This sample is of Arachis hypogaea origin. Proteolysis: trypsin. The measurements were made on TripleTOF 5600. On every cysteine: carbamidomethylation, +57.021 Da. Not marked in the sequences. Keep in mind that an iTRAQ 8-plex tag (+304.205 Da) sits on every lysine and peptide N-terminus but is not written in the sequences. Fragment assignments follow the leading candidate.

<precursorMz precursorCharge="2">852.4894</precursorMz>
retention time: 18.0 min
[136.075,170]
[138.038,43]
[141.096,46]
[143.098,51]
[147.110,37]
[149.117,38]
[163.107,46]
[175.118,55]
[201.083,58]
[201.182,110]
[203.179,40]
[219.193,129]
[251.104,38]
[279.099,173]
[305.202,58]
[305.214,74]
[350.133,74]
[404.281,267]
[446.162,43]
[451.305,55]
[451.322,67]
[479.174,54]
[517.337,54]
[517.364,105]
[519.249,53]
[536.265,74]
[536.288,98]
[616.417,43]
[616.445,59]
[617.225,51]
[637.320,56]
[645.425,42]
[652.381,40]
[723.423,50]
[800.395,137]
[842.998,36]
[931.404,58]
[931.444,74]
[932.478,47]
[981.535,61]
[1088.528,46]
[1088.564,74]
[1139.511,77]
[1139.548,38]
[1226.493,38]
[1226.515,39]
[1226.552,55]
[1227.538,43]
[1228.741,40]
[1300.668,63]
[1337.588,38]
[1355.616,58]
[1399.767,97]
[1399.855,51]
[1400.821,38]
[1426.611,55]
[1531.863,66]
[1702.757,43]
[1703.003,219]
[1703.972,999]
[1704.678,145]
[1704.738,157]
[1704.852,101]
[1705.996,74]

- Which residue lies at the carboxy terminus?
  K = lysine.

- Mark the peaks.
  136.075: imm Y | 305.214: intact tag | 404.281: b(1) | 451.322: y(1) | 517.364: b(2) | 536.265: y(7)-NH3^2 | 616.445: b(3) | 652.381: y(3) | 723.423: y(4) | 1088.564: y(7) | 1703.972: p

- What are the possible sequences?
  VLVSYDANSK
Match probability: 0.99

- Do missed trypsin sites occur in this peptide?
  Count: 0.

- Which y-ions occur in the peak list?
  y1, y3, y4 and y7.

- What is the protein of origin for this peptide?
  Alpha-methyl-mannoside-specific lectin (Q70DJ5), residues 200 to 209; the same sequence is also encoded elsewhere (other genes: 5).